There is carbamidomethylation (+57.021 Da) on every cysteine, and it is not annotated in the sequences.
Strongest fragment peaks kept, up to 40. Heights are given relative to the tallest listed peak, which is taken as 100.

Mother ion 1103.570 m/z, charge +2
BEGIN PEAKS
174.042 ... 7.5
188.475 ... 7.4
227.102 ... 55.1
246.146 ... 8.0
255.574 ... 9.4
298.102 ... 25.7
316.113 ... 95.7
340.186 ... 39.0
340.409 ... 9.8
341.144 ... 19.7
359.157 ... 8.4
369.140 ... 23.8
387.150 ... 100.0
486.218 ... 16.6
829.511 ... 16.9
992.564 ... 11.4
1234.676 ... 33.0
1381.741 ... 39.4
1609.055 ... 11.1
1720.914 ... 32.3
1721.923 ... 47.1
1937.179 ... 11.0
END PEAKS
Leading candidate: (ac)-TDGAVPEIFGANYNTLLAGIK - toss-up
Observed mass: 2205.125 Da
Fragment annotation:
227.102  internal PE
298.102  b(3)-H2O
316.113  b(3)
340.186  internal PEI
359.157  a(4)
369.140  b(4)-H2O
387.150  b(4)
486.218  b(5)
829.511  y(8)
1234.676  y(12)
1381.741  y(13)
1720.914  y(16)
1721.923  y(16)+i

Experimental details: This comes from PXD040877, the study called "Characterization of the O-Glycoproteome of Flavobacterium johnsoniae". This one is from Flavobacterium johnsoniae UW101. The sample: strain: UW101; extract: SDS-PAGE gel bands, trypsin digest. Digested with trypsin. Data were collected on Orbitrap Fusion Lumos.